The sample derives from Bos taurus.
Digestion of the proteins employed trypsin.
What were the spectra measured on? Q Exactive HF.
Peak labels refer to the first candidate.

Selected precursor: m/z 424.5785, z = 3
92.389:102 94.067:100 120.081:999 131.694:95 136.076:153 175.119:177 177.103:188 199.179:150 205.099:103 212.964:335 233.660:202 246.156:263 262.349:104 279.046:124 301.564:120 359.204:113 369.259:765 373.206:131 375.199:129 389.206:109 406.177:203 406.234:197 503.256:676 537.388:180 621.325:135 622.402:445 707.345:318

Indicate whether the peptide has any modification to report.
No, nothing to report.

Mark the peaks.
y1 +R: 175.119
y2 +A: 246.156
y3 +E: 375.199
y5 +GA: 503.256
y7 +GF: 707.345
b3 +RLV: 369.259
b4++ +P: 233.660
b6 +VG: 622.402
GF-CO internal: 177.103
GF internal: 205.099
Imm-F: 120.081

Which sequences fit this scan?
RLVPVGFGAEAR
How sure: 99%
Close rivals: none in contention

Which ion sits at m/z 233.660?
The annotation at m/z 233.660 is b4++, which stands for the first 4 residues (RLVP), charge 2+.

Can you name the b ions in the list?
b3, b4 and b6.

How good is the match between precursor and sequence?
From the calculated m/z, 424.5788, an error of -0.7 ppm follows.

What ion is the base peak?
At m/z 120.081: Imm-F, corresponding to the immonium ion of phenylalanine.